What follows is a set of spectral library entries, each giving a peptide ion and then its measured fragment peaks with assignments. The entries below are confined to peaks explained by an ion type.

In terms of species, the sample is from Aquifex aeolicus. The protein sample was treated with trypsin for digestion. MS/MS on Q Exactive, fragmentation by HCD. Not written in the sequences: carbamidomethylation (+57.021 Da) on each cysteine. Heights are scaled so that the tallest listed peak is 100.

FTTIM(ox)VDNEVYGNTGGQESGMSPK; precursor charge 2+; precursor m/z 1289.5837
244.165	29	y2
331.197	32	y3
332.160	45	b3-H2O
350.171	12	b3
445.244	24	b4-H2O
458.189	13	internal VDNE
519.261	14	y5
606.292	23	y6
610.290	12	b5
735.330	21	y7
920.418	18	y9
935.394	11	y18^2
977.433	30	y10
1067.462	15	b9
1078.480	30	y11
1148.529	12	b10-H2O
1192.523	23	y12
1231.527	13	y13-H2O
1232.533	14	y13-NH3
1249.545	79	y13
1394.604	14	y14-H2O
1412.609	100	y14
1511.675	43	y15
1640.717	21	y16
1641.712	25	b15-NH3
1698.724	29	b16-NH3
1754.745	24	y17
1869.821	42	y18
1968.850	16	y19
2115.869	18	y20
Confidence: 90%

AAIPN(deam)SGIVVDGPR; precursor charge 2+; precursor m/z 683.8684
175.119	8	y1
183.150	4	internal IP-CO
185.092	8	internal PN(deam)-CO
185.165	4	internal IV-CO
211.144	9	internal IP
213.087	18	internal PN(deam)
213.160	4	internal IV
256.166	11	b3
326.171	5	internal IPN(deam)
329.193	50	y3
357.140	7	internal PN(deam)SG
444.220	7	y4
470.226	11	internal PN(deam)SGI
543.286	16	y5
547.288	11	y11-H2O^2
547.782	3	y11-NH3^2
556.290	78	y11^2
612.834	4	y12^2
642.356	32	y6
755.440	8	y7
812.463	15	y8
899.493	40	y9
1014.520	30	y10
1111.573	100	y11
Confidence: 99%

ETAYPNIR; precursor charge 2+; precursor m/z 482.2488
175.119	10	y1
203.102	5	a2
213.087	13	b2-H2O
250.153	7	y4^2
284.124	7	b3-H2O
288.203	5	y2
302.134	8	b3
325.187	4	internal PNI
402.249	4	y3
499.298	100	y4
662.363	20	y5
733.399	30	y6
Confidence: 99%